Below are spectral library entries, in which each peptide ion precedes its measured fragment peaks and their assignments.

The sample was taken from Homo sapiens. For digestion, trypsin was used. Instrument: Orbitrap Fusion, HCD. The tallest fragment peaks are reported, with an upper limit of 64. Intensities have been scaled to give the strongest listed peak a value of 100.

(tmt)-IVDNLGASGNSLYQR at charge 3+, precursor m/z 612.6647
- 120.0805;5
- 136.0753;11 <Imm-Y>
- 145.0610;4 <internal-SG>
- 158.0922;4 <y(1)-NH3>
- 175.1183;23 <y(1)>
- 195.0872;5
- 198.0866;3
- 226.2648;16
- 230.1698;24 <cleaved tag>
- 239.1142;3
- 248.1803;3
- 259.1036;6 <internal-SGN>
- 266.1233;11
- 286.1503;6 <y(2)-NH3>
- 292.1296;5 <internal-YQ>
- 303.1762;6 <y(2)>
- 315.2582;12 <a(1)>
- 328.1233;4
- 343.2532;24 <b(1)>
- 376.2742;6
- 387.1141;4
- 392.7410;3
- 429.7388;3
- 442.3195;15 <b(2)>
- 443.2410;10
- 443.3154;4
- 443.7330;11
- 449.2117;6 <y(3)-NH3>
- 466.2399;13 <y(3)>
- 471.2914;5
- 493.7663;6
- 507.7627;19
- 514.3333;4
- 542.3338;13
- 550.3143;3
- 557.3479;47 <b(3)>
- 577.3451;4
- 579.3270;9 <y(4)>
- 585.3628;3
- 602.3379;4
- 643.3964;10 <a(4)>
- 653.3762;4 <b(4)-H2O>
- 666.3523;16 <y(5)>
- 670.3869;3
- 671.3903;100 <b(4)>
- 726.2692;4
- 749.4043;8
- 756.4749;4 <a(5)>
- 762.4320;13
- 763.4188;6
- 780.3942;9 <y(6)>
- 784.4738;8 <b(5)>
- 820.3984;3 <y(7)-NH3>
- 823.3229;6
- 824.4899;4
- 834.4919;4
- 837.4221;20 <y(7)>
- 841.5007;20 <b(6)>
- 876.5167;4
- 884.5322;4
- 907.4365;6 <y(8)-NH3>
- 924.4546;23 <y(8)>
- 995.4933;6 <y(9)>
- 1052.5090;15 <y(10)>
P(correct): 0.99